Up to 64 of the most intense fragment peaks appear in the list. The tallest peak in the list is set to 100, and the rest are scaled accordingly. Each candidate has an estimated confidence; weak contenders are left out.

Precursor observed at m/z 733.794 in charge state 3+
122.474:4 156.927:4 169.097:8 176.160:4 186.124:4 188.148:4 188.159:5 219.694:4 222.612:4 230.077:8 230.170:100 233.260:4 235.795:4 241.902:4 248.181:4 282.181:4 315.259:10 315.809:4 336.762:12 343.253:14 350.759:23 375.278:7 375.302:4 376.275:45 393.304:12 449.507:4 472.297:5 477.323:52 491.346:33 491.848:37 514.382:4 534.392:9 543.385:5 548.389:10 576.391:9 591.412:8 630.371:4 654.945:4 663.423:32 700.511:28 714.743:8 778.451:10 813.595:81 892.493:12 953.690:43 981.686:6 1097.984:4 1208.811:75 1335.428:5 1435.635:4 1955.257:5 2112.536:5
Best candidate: (+229.16)-LK(+229.16)IPAINVNDSVTK(+229.16)
Confidence in the match: 99%
Calculated mass: 2198.3607 Da | Explained intensity: 79% | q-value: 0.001 | Stretches of unproven order: P4-A5, I6-N7
Ion assignments: 169.097 = int PA; 230.077 = int ND; 230.170 = cleaved tag; 282.181 = int IPA; 315.259 = a1; 343.253 = b1; 350.759 = b2²⁺; 376.275 = y1; 477.323 = y2; 491.346 = b5²⁺; 491.848 = b5²⁺ M+1; 576.391 = y3; 663.423 = y4; 700.511 = b2; 778.451 = y5; 813.595 = b3; 892.493 = y6; 953.690 = a5; 981.686 = b5; 1208.811 = b7

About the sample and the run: Sample conditions: organism: Eulimnogammarus verrucosus; material: whole body; setting: lake littoral, field collected. The digestion used trypsin. Tandem mass spectra were obtained on Q Exactive HF. Fragment m/z values are singly charged equivalents where a charge could be assigned, and as recorded otherwise.